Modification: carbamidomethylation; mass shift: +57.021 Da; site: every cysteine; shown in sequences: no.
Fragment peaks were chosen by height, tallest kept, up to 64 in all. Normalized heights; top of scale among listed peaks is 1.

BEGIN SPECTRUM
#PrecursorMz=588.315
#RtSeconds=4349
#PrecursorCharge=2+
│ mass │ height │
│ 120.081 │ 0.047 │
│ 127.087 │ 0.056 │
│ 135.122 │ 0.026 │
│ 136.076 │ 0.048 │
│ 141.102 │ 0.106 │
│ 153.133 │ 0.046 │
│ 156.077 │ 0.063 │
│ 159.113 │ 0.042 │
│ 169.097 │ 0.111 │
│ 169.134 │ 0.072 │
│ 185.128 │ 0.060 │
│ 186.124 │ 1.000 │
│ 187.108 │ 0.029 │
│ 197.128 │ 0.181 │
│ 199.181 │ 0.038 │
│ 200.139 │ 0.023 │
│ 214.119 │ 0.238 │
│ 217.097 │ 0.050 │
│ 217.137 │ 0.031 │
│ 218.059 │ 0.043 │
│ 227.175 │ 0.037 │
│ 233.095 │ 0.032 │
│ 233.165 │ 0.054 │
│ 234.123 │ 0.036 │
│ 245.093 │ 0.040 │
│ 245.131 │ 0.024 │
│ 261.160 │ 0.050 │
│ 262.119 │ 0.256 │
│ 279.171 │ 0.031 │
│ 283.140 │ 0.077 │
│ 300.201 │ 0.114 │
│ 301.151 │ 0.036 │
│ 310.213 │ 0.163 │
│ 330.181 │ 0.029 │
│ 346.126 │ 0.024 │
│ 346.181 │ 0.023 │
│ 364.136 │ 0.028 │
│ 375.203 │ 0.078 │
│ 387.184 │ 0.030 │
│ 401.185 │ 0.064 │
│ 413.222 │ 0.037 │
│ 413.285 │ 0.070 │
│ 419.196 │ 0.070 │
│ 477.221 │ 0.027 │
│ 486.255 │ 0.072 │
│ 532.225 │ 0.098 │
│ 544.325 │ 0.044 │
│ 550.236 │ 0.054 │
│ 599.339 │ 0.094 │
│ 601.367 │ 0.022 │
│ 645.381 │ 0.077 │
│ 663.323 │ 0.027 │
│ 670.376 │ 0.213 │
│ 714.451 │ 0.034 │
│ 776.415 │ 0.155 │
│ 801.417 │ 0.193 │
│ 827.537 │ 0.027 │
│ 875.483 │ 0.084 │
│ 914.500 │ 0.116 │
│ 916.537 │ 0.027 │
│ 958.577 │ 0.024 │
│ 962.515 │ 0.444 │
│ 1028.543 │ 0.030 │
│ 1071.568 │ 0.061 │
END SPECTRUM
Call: NVSVMTMIFK[Label:13C(6)] (prob. 99%)
Matched peaks: 186.124 is a(2) | 962.515 is y(8) | 214.119 is b(2) | 776.415 is y(6) | 300.201 is y(2) | 169.097 is VS-H2O internal | 875.483 is y(7) | 283.140 is b(3)-H2O | 419.196 is SVMT internal | 413.285 is y(3) | 233.165 is IF-CO internal | 261.160 is IF internal | 120.081 is immonium F | 153.133 is y(1) | 544.325 is y(4) | 159.113 is VS-CO internal | 301.151 is b(3) | 233.095 is MT internal | 217.137 is MI-CO internal | 187.108 is VS internal | 364.136 is MTM internal | 477.221 is MTMI internal | 135.122 is y(1)-H2O | 346.126 is MTM-H2O internal | 245.131 is MI internal | 346.181 is TMI internal

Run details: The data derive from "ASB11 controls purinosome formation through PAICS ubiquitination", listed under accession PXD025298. Material from Homo sapiens was analysed. Experimental condition: material: kidney cells; treatment: proteasome inhibitor MG132; dose: 1 mM; time: 16 hours; medium: SILAC DMEM with 10% dialyzed fetal bovine serum; extract: K-ε-GG ubiquitin remnant peptide enrichment; method: SILAC (heavy Arg10/Lys6 vs light), Orbitrap Elite; silac mix: ASB11 overexpression (heavy) vs empty vector (light). The peptides come from proteins digested with trypsin. Fragmentation was carried out by HCD.